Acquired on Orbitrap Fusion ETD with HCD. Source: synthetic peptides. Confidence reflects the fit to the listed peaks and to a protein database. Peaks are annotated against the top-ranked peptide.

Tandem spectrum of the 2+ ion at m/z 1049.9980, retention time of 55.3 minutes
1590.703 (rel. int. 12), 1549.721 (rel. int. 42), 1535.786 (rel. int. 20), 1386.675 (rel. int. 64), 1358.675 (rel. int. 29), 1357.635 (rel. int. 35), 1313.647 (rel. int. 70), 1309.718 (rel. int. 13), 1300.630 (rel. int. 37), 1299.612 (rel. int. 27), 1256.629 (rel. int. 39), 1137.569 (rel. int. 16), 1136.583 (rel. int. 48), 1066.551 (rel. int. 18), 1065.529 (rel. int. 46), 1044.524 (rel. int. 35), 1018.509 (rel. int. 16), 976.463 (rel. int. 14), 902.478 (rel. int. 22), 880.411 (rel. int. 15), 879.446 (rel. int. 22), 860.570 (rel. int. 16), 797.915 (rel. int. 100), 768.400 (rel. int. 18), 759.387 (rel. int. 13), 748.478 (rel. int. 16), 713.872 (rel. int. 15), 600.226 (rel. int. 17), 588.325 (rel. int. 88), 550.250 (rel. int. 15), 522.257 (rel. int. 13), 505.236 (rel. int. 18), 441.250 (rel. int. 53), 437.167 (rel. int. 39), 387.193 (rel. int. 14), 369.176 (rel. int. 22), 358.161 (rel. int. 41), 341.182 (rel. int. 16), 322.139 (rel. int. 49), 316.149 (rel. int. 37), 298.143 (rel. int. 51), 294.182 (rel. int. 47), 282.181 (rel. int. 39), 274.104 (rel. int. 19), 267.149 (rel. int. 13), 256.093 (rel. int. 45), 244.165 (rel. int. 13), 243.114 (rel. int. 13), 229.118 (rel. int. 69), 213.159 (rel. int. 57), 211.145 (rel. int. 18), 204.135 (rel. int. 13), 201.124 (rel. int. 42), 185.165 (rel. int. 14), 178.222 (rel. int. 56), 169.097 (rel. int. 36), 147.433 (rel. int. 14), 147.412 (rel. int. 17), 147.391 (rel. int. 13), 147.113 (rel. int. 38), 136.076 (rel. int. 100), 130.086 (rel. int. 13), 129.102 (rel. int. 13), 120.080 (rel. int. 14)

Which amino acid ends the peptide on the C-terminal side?
Lysine, i.e. K.

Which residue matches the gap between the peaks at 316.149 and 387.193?
A residue mass of 71.037, that of alanine (A), matches the observed gap of 71.044.

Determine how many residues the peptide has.
Length: 17 residues.

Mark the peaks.
y1 (147.113) | y2 (294.182) | y3 (441.250) | y4 (588.325) | y7 (902.478) | y8 (1065.529) | y9 (1136.583) | y11 (1386.675) | y12 (1549.721) | b2 (229.118) | b3 (316.149) | b4 (387.193) | b5 (550.250) | y1-H2O (129.102) | y1-NH3 (130.086) | b3-H2O (298.143) | b4-H2O (369.176) | a2 (201.124) | a5 (522.257) | int. DSA-H2O (256.093) | int. DSA (274.104) | int. SAY (322.139) | int. DSAY (437.167) | Imm-F (120.080) | Imm-Y (136.076) | y9+i (1137.569)

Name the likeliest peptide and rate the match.
  IDSAYYSYAYNSIFFFK	99%

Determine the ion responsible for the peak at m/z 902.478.
Ion: y7. m/z: 902.478. Corresponds to the last 7 residues (NSIFFFK), charge 1+.

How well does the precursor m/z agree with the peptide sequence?
Referenced to the computed m/z of 1049.9935, the error is +4.3 ppm.